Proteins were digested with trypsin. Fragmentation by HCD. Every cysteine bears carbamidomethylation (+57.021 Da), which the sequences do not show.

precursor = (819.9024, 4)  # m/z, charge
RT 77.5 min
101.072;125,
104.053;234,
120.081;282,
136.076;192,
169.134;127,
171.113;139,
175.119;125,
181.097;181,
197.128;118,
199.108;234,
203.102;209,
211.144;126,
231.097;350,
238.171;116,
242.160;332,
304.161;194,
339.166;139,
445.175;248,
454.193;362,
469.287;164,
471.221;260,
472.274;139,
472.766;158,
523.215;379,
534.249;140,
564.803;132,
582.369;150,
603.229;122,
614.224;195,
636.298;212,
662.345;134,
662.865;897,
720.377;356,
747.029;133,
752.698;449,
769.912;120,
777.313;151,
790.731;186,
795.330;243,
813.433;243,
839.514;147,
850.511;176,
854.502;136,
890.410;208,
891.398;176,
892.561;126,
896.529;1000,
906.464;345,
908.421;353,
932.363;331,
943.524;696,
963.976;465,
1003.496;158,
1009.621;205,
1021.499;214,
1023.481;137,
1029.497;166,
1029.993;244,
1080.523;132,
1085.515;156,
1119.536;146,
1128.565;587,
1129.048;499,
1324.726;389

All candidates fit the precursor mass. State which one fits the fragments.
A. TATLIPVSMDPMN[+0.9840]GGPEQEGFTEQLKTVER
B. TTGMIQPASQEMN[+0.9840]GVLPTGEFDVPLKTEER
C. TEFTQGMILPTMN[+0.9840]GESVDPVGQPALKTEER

C, that is, TEFTQGMILPTMN[+0.9840]GESVDPVGQPALKTEER. Matching b and y ions: 2 for A, 5 for B and 20 for C.

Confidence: 99%
Fragment assignments: 101.072 is Q immonium; 104.053 is M immonium; 120.081 is F immonium; 169.134 is PV-CO internal; 171.113 is PT-CO internal; 175.119 is y1; 181.097 is PT-H2O internal; 197.128 is PV internal; 199.108 is PT internal; 203.102 is a2; 211.144 is LP internal; 231.097 is b2; 304.161 is y2; 445.175 is PTMN[+0.9840] internal; 472.274 is LKTE internal; 534.249 is y4; 564.803 is y10^2; 662.345 is y5; 662.865 is y12^2; 720.377 is y13^2; 752.698 is y21^3; 769.912 is y14^2; 777.313 is b7-H2O; 795.330 is b7; 813.433 is y15^2; 890.410 is b8-H2O; 891.398 is b8-NH3; 906.464 is y17^2; 908.421 is b8; 943.524 is y8; 963.976 is y18^2; 1003.496 is b9-H2O; 1021.499 is b9; 1029.497 is y19^2; 1029.993 is y19^2 iso1; 1119.536 is y21-H2O^2; 1128.565 is y21^2; 1324.726 is y12